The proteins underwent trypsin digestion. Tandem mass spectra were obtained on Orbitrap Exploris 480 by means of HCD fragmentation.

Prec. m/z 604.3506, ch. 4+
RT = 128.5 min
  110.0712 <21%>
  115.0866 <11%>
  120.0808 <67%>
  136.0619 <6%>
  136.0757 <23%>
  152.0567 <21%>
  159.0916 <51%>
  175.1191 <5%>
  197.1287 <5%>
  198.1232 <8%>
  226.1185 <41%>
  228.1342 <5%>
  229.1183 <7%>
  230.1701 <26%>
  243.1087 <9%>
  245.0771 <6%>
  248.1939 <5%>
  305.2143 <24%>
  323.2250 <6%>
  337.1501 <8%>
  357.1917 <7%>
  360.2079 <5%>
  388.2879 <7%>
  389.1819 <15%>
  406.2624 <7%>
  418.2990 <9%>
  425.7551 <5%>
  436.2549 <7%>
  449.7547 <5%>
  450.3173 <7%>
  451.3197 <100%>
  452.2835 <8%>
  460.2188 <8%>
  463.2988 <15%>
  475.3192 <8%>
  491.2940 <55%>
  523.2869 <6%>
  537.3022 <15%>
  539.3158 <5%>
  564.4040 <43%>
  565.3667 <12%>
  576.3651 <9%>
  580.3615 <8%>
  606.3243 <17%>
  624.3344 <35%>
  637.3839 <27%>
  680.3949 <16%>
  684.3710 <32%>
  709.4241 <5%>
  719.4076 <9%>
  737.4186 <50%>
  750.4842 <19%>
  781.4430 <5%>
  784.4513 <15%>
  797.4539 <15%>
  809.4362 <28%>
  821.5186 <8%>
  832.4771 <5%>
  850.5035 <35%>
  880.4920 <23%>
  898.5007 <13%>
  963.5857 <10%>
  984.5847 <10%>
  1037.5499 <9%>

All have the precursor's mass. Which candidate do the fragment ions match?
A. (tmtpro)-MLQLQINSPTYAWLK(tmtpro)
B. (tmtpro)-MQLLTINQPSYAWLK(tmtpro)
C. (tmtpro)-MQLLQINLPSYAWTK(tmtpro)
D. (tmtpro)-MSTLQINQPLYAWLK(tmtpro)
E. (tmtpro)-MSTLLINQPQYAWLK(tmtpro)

E - (tmtpro)-MSTLLINQPQYAWLK(tmtpro).

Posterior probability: 0.99
Assignments: 136.08 is immonium Y; 159.09 is immonium W; 305.21 is tag ion; 389.18 is int. PQY; 436.25 is b1; 451.32 is y1; 460.22 is int. PQYA; 523.29 is b2; 564.40 is y2; 606.32 is b3-H2O; 624.33 is b3; 709.42 is a4; 719.41 is b4-H2O; 737.42 is b4; 750.48 is y3; 821.52 is y4; 850.50 is b5; 963.59 is b6; 984.58 is y5